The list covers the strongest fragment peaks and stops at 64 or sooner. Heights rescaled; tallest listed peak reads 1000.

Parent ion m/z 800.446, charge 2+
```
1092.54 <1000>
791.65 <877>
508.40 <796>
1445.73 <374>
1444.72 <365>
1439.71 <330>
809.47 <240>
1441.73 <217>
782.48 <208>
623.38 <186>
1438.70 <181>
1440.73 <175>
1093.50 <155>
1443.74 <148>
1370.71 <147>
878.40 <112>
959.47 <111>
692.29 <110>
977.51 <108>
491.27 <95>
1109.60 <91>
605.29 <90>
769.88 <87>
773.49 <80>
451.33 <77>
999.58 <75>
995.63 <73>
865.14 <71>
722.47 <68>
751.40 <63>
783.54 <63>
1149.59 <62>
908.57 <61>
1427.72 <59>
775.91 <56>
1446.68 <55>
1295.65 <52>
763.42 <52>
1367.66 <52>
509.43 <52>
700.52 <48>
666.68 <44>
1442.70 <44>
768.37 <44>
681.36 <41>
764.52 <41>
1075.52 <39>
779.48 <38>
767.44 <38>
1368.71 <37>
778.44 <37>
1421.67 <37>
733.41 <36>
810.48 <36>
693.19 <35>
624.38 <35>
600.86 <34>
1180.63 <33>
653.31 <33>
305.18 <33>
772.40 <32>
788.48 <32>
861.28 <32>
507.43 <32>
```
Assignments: 451.33 = y1 | 491.27 = b2 | 508.40 = y2 | 509.43 = y2 iso1 | 605.29 = b3 | 623.38 = y3 | 624.38 = y3 iso1 | 692.29 = b4 | 693.19 = b4 iso1 | 722.47 = y4 | 763.42 = a5 | 773.49 = b5-H2O | 791.65 = p-H2O++ | 809.47 = y5 | 810.48 = y5 iso1 | 878.40 = b6 | 908.57 = y6 | 959.47 = b7-H2O | 977.51 = b7 | 995.63 = y7 | 1075.52 = b8-NH3 | 1092.54 = b8 | 1093.50 = b8 iso1 | 1109.60 = y8 | 1149.59 = b9
Best candidate: [TMTpro]-GENSVSVDGK[TMTpro]
Estimated confidence: confident
Source protein: AP-3 complex subunit delta-1 (AP3D1, O14617); Neutral mass: 1598.877 Da

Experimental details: The sample derives from Homo sapiens. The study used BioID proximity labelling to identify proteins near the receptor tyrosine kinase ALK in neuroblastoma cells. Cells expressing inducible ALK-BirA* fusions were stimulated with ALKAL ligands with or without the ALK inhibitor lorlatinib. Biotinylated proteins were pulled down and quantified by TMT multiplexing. Sample conditions: strain: neuroblastoma cell line expressing inducible ALK-BirA*; material: cells; extract: streptavidin pull-down of biotinylated proteins. The protein sample was treated with trypsin for digestion. The measurements used Orbitrap Fusion Lumos as the mass spectrometer and CID for fragmentation. The fragment scans are low resolution (about ±0.5 m/z).